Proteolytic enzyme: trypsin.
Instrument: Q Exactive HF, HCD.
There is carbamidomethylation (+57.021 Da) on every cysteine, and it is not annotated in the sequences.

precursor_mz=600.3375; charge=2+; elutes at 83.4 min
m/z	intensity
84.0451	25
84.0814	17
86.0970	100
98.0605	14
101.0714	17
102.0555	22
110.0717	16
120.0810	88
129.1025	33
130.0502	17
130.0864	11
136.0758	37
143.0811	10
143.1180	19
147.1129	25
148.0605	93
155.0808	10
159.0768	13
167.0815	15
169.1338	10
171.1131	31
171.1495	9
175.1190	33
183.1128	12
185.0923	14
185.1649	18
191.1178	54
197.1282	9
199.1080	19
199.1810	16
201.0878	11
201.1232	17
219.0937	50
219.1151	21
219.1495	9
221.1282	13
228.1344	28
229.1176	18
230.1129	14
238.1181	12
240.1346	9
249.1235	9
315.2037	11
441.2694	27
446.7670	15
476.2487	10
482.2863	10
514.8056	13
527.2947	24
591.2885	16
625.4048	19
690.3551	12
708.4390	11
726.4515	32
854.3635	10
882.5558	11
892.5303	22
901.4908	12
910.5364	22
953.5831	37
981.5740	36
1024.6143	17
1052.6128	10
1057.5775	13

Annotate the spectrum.
148.0605  y1
625.4048  b5
726.4515  b6
910.5364  b8
981.5740  b9
1052.6128  b10
130.0502  y1-H2O
201.0878  y2-H2O
708.4390  b6-H2O
892.5303  b8-H2O
446.7670  b8-H2O 2+
482.2863  b9-H2O 2+
199.1810  a2
953.5831  a9
1024.6143  a10
230.1129  internal SAA
84.0451  immonium E-H2O
86.0970  immonium L/I
102.0555  immonium E

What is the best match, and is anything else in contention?
LIRLETPSAAE - 0.99

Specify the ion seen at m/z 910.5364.
m/z 910.5364, ion b8, the first 8 residues (LIRLETPS), charge 1+.

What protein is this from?
DDRGK domain-containing protein 1 (ufbp-1, P34623, Caenorhabditis elegans), residues 292 to 302.

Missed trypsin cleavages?
1; cleavage was missed after R3.

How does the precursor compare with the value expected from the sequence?
Theory gives m/z 600.3352; the error is then +3.9 ppm.